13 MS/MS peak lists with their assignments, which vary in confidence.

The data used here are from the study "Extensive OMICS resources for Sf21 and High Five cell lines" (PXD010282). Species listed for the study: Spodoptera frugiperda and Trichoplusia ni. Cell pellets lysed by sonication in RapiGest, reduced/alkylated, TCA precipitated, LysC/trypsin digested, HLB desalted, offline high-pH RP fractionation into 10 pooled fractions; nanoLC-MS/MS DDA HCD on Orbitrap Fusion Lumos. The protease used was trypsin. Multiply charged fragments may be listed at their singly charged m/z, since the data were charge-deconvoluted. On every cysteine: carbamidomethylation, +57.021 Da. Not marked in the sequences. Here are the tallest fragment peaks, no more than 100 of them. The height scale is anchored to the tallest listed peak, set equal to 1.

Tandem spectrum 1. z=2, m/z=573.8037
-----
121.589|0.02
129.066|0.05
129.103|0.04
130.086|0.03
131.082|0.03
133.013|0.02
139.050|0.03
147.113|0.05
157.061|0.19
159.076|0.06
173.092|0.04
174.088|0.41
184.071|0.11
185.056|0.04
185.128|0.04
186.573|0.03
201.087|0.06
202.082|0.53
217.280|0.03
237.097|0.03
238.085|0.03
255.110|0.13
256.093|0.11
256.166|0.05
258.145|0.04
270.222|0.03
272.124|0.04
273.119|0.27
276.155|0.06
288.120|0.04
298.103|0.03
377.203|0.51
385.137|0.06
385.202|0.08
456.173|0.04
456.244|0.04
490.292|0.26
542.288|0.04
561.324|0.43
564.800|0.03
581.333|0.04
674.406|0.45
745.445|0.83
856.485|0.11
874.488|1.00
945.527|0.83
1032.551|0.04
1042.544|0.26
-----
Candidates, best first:
#1 NSAEALAITEK [0.99]
PTMs: none | Calculated monoisotopic mass: 1145.5928 Da | Share of listed intensity explained: 88% | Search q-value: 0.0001 | Protein match: Juvenile hormone esterase-like isoform X1 (LOC113498447, A0A7E5W0T6) | Order not shown by the fragments: none
Interpreted peaks: y1-H2O 129.103, y1-NH3 130.086, internal SA-CO 131.082, y1 147.113, internal SA 159.076, internal AE-CO 173.092, a2 174.088, b2-H2O 184.071, b2-NH3 185.056, internal AL 185.128, internal AE 201.087, b2 202.082, b3-H2O 255.110, b3-NH3 256.093, internal ALA 256.166, y2-H2O 258.145, internal AEA 272.124, b3 273.119, y2 276.155, internal SAE 288.120, y3 377.203, b4-NH3 385.137, b5-NH3 456.173, y4 490.292, y5 561.324, prec-H2O^2 564.800, y6 674.406, y7 745.445, y8-H2O 856.485, y8 874.488, y9 945.527, y10 1032.551

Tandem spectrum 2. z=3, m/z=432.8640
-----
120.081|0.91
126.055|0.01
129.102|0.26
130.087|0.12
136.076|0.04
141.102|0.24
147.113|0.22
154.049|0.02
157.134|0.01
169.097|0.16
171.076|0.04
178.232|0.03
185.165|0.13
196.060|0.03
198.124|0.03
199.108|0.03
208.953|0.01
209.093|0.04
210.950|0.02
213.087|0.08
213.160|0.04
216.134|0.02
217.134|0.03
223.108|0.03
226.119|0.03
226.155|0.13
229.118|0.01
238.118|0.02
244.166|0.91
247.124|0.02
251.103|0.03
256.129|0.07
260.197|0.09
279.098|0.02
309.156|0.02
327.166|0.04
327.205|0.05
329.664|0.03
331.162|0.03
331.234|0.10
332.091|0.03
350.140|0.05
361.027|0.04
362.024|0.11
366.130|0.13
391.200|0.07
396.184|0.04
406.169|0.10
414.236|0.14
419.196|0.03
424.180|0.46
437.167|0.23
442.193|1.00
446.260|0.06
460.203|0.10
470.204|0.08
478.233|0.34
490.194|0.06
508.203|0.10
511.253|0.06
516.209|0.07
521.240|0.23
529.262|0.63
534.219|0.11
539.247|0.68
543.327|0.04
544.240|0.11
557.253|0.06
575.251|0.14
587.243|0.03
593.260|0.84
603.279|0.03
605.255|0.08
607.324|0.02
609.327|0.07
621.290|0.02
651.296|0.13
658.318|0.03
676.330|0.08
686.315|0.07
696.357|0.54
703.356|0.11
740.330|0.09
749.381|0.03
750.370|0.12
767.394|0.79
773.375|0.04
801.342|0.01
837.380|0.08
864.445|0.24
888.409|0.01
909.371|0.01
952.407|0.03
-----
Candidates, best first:
#1 ESKDPFDSM[Oxidation]PK [0.99]
PTMs: oxidation on M9 | Calculated monoisotopic mass: 1295.5704 Da | Share of listed intensity explained: 55% | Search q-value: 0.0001 | Order not shown by the fragments: E1-K3
Interpreted peaks: immonium F 120.081, y1-H2O 129.102, y1-NH3 130.087, y1 147.113, internal SK-H2O 198.124, internal DP 213.087, internal SK 216.134, y2-H2O 226.155, y2 244.166, b3-H2O 327.166, y3-CH4SO 327.205, internal SKD 331.162, y3 391.200, y4-CH4SO 414.236, y7^2 419.196, b4-H2O 442.193, b4 460.203, y4 478.233, a5 529.262, b5-H2O 539.247, b5 557.253, y5-H2O 575.251, y5 593.260, y6-CH4SO 676.330, b6-H2O 686.315, y6 740.330, b7-H2O 801.342, y7 837.380, y8-CH4SO 888.409, y8 952.407

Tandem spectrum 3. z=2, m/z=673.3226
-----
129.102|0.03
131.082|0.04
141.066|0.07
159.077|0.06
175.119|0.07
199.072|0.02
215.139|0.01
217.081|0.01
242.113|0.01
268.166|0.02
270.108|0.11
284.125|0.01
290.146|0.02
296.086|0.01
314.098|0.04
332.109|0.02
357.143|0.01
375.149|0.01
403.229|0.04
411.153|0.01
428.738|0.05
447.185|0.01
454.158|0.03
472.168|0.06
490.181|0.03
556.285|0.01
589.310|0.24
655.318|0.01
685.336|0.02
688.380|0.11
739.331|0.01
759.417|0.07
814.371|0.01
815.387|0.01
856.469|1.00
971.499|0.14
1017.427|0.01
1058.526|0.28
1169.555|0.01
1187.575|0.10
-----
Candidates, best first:
#1 GTESDPAVWLDR [0.99]
PTMs: none | Calculated monoisotopic mass: 1344.6310 Da | Share of listed intensity explained: 93% | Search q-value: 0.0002 | Protein match: Transportin-3 (LOC113497709, A0A7E5VXY6) | Order not shown by the fragments: G1-T2
Interpreted peaks: a2 131.082, b2-H2O 141.066, b2 159.077, y1 175.119, internal ES-H2O 199.072, internal ES 217.081, internal PAV 268.166, b3-H2O 270.108, internal DPA 284.125, y2 290.146, internal ESD-H2O 314.098, internal ESD 332.109, b4-H2O 357.143, b4 375.149, y3 403.229, y7^2 428.738, b5-H2O 472.168, b5 490.181, y4 589.310, y5 688.380, b8-H2O 739.331, y6 759.417, y7 856.469, y8 971.499, y9 1058.526, y10-H2O 1169.555, y10 1187.575

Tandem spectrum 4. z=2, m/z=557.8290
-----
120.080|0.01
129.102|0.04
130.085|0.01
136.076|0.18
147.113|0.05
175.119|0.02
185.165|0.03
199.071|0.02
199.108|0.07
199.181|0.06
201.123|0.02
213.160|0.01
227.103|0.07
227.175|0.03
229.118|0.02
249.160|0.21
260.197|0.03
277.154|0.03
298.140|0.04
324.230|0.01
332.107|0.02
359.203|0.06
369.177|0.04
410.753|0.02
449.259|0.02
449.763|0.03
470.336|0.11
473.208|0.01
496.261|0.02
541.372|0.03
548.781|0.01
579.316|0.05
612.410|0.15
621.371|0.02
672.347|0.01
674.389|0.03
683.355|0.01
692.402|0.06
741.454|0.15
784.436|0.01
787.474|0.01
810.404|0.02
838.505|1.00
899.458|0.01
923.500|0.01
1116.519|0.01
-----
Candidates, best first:
#1 YLPEAAPILK [0.99]
PTMs: none | Calculated monoisotopic mass: 1113.6434 Da | Share of listed intensity explained: 83% | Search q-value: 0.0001 | Protein match: Histone acetyltransferase KAT6B-like (LOC113502405, A0A7E5WGE6) | Order not shown by the fragments: Y1-L2, P7-I8
Interpreted peaks: y1-H2O 129.102, y1-NH3 130.085, immonium Y 136.076, y1 147.113, internal PE-CO 199.108, internal IL-CO 199.181, internal PE 227.103, internal IL 227.175, a2 249.160, y2 260.197, b2 277.154, internal PEA 298.140, internal PIL 324.230, internal PEAA 369.177, y8-H2O^2 410.753, y4 470.336, y5 541.372, internal PEAAPI 579.316, y6 612.410, y7 741.454, y8 838.505

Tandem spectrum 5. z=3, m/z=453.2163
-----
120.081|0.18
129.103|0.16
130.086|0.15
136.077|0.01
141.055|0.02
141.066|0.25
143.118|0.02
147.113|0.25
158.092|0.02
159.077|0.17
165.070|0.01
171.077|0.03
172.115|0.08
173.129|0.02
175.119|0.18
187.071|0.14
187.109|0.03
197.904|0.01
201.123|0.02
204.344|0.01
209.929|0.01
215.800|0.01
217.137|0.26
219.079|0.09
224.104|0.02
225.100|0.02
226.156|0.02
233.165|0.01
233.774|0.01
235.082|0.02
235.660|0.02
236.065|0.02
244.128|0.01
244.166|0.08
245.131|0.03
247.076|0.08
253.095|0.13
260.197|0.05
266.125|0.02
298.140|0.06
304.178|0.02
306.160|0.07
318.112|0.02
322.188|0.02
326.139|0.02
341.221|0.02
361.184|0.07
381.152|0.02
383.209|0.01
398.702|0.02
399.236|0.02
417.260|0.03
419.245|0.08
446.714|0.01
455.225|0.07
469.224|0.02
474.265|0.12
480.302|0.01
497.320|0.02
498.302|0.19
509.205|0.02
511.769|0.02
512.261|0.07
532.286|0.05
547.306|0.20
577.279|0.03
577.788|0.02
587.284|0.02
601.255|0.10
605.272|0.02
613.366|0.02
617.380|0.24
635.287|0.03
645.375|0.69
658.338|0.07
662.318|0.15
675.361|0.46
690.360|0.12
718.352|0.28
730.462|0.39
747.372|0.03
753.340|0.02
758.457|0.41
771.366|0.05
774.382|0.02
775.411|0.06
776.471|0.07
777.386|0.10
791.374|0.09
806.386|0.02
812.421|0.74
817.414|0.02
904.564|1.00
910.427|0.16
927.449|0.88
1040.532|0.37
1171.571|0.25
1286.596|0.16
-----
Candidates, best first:
#1 ADMIDHQQLMR [0.99]
PTMs: none | Calculated monoisotopic mass: 1356.6278 Da | Share of listed intensity explained: 38% | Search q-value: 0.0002 | Order not shown by the fragments: none
Interpreted peaks: y1-NH3 158.092, a2 159.077, y1 175.119, b2 187.071, y2 306.160, b3 318.112, internal DHQ 381.152, y3 419.245, y7-H2O^2 455.225, y8-H2O^2 511.769, y8-NH3^2 512.261, y4 547.306, y9-H2O^2 577.279, y10-NH3^2 635.287, y5-NH3 658.338, y5 675.361, y6 812.421, y7-NH3 910.427, y7 927.449, y8 1040.532, y9 1171.571, y10 1286.596

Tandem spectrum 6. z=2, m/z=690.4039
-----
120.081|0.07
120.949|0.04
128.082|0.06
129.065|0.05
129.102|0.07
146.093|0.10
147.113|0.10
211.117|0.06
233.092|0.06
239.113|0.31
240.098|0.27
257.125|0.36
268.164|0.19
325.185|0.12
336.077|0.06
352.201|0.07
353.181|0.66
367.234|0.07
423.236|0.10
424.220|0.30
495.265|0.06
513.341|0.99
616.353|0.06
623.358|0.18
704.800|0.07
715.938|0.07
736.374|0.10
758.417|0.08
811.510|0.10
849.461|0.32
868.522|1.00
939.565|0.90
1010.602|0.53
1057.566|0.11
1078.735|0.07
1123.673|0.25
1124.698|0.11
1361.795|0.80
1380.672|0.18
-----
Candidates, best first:
#1 QQLAAGGGALPVAVK [0.99]
PTMs: none | Calculated monoisotopic mass: 1378.7932 Da | Share of listed intensity explained: 74% | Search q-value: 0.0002 | Protein match: Focal adhesion kinase 1 isoform X1 (LOC113494203, A0A7E5VIU2) | Order not shown by the fragments: G7-L10, P11-V14
Interpreted peaks: internal AG 129.065, y1-H2O 129.102, y1 147.113, b2-H2O 239.113, b2-NH3 240.098, b2 257.125, internal PVA 268.164, b3-H2O 352.201, b3-NH3 353.181, internal PVAV 367.234, b4-H2O 423.236, b4-NH3 424.220, y5 513.341, b9-H2O 736.374, y9 811.510, b10-H2O 849.461, y10 868.522, y11 939.565, y12 1010.602, y13 1123.673

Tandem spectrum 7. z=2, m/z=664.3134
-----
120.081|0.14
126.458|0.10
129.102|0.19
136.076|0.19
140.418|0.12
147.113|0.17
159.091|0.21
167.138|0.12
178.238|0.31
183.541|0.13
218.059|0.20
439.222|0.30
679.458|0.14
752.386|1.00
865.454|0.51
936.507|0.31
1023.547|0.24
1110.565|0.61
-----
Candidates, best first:
#1 GCSSAIAELYEK [0.99]
PTMs: only the fixed ones | Calculated monoisotopic mass: 1326.6126 Da | Share of listed intensity explained: 74% | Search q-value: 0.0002 | Protein match: Tetraspanin (LOC113506671, A0A7E5WXS0) | Order not shown by the fragments: G1-C2, A7-L9, Y10-E11
Interpreted peaks: y1-H2O 129.102, immonium Y 136.076, y1 147.113, b2 218.059, y3 439.222, y6 752.386, y7 865.454, y8 936.507, y9 1023.547, y10 1110.565

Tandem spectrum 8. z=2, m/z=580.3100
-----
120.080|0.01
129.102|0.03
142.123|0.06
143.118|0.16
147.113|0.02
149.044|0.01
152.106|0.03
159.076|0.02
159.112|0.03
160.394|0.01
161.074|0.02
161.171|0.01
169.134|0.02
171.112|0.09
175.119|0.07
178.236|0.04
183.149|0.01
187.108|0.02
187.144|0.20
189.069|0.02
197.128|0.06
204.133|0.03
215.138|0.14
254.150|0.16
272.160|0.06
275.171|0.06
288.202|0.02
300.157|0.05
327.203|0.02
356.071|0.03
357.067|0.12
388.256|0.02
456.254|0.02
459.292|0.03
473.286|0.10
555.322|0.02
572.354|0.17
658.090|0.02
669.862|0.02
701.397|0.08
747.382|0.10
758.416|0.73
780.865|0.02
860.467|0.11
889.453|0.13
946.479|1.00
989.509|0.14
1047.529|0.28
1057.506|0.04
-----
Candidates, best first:
#1 AVELCQALAGK [0.99]
PTMs: only the fixed ones | Calculated monoisotopic mass: 1158.6067 Da | Share of listed intensity explained: 20% | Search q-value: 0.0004 | Protein match: Protein farnesyltransferase/geranylgeranyltransferase type-1 subunit alpha (LOC113498340, A0A7E5W1G5) | Order not shown by the fragments: A1-V2, C5-Q6
Interpreted peaks: y1-H2O 129.102, a2 143.118, y1 147.113, b2 171.112, y2-NH3 187.108, y2 204.133, a3 272.160, y3 275.171, b3 300.157, y4 388.256, y5 459.292, y7 747.382, y8 860.467, y9 989.509

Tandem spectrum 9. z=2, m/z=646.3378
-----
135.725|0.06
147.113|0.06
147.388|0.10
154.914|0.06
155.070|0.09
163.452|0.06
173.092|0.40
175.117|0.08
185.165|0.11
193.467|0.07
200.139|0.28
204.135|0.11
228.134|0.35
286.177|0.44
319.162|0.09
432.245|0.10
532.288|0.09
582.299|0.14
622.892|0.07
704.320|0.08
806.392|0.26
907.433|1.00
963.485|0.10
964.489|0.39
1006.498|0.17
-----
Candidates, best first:
#1 TALVTGCNTGIGK [0.55]
#2 TAIVTGCNTGIGK [0.45]
These differ only by I and L, which have the same mass.
Interpreted peaks, assuming the first: y1 147.113, b2 173.092, y2 204.135, internal GIG 228.134, b3 286.177, y8 806.392, y9 907.433, y10 1006.498

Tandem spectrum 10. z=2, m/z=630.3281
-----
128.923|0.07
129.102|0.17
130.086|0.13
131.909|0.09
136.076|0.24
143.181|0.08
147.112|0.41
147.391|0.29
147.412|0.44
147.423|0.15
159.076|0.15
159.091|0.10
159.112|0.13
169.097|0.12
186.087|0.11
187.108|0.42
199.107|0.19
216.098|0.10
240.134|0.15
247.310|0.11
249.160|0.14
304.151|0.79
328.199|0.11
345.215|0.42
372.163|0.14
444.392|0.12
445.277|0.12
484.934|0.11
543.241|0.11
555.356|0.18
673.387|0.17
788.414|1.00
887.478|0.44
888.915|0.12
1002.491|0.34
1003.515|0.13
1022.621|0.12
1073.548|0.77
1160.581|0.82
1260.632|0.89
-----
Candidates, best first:
#1 VSADVDEVNALK [0.99]
PTMs: none | Calculated monoisotopic mass: 1258.6405 Da | Share of listed intensity explained: 48% | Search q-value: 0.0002 | Order not shown by the fragments: A3-D4, E7-V8, N9-L11
Interpreted peaks: y1-H2O 129.102, y1-NH3 130.086, y1 147.112, internal SA 159.076, a2 159.112, b2-H2O 169.097, internal NA 186.087, b2 187.108, b3-H2O 240.134, y4 445.277, y6 673.387, y7 788.414, y8 887.478, y10 1073.548, y11 1160.581

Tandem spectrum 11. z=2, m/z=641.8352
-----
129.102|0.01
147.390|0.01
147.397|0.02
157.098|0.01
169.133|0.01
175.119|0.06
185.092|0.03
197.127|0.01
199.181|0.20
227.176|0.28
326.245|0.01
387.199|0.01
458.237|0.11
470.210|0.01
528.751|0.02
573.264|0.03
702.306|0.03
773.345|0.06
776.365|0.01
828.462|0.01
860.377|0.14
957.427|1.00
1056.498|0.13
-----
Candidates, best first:
#1 LIVPSAEDAPDR [0.99]
PTMs: none | Calculated monoisotopic mass: 1281.6565 Da | Share of listed intensity explained: 97% | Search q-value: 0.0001 | Protein match: Uncharacterized protein LOC113504270 isoform X1 (LOC113504270, A0A7E5WPN8) | Order not shown by the fragments: P10-D11
Interpreted peaks: internal PS-CO 157.098, internal VP-CO 169.133, y1 175.119, internal PS 185.092, internal VP 197.127, a2 199.181, b2 227.176, b3 326.245, y3 387.199, y4 458.237, y9-H2O^2 470.210, y10^2 528.751, y5 573.264, y6 702.306, y7 773.345, y8 860.377, y9 957.427, y10 1056.498

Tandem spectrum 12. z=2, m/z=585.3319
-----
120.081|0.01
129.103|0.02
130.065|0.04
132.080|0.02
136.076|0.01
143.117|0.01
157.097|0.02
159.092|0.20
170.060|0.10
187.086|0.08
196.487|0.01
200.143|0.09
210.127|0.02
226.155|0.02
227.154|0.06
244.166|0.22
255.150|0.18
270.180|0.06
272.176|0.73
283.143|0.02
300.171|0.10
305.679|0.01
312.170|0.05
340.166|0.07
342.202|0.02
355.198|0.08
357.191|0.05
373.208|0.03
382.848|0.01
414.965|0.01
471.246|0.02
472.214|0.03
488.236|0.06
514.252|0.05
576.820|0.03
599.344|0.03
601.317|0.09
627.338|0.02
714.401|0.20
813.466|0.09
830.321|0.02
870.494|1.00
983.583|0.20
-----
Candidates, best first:
#1 WIGVILDEPK [0.99]
PTMs: none | Calculated monoisotopic mass: 1168.6492 Da | Share of listed intensity explained: 77% | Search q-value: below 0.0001 | Order not shown by the fragments: P9-K10
Interpreted peaks: y1-H2O 129.103, internal GV 157.097, immonium W 159.092, y2-H2O 226.155, y2 244.166, internal IGV 270.180, a2 272.176, b2 300.171, internal ILD 342.202, y3-H2O 355.198, b3 357.191, y3 373.208, internal ILDE 471.246, y4 488.236, prec-NH3^2 576.820, y5 601.317, y6 714.401, y7 813.466, y8 870.494, y9 983.583

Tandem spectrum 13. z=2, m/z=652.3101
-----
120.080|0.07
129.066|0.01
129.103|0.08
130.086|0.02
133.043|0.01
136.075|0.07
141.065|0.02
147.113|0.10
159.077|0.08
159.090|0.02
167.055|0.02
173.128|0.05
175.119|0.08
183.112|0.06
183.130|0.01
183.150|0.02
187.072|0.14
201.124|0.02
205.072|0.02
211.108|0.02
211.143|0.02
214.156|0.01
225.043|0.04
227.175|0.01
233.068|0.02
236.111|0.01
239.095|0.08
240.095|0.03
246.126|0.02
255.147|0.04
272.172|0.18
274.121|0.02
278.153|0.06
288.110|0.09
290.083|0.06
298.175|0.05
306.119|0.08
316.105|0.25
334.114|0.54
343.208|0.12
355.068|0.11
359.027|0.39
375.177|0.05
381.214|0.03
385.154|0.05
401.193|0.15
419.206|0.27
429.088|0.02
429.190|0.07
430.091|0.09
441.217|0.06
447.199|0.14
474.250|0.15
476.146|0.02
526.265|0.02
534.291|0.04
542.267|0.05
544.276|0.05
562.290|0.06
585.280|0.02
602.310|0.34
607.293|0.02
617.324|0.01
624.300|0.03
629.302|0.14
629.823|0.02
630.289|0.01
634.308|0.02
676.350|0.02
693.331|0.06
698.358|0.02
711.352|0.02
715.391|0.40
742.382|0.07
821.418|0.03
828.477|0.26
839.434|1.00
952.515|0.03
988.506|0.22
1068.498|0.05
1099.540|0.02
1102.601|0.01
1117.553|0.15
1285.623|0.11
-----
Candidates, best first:
#1 GEECLLQMAPR [0.99]
PTMs: only the fixed ones | Calculated monoisotopic mass: 1302.6060 Da | Share of listed intensity explained: 30% | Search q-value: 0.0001 | Protein match: peptidylprolyl isomerase (LOC113494717, A0A7E5VKY5) | Order not shown by the fragments: G1-E2
Interpreted peaks: immonium C(cam) 133.043, a2 159.077, y1 175.119, b2 187.072, y2-NH3 255.147, y2 272.172, y3 343.208, y4 474.250, b4 476.146, y5-NH3 585.280, y5 602.310, y6-NH3 698.358, y6 715.391, y7 828.477, y8 988.506, y9-H2O 1099.540, y9 1117.553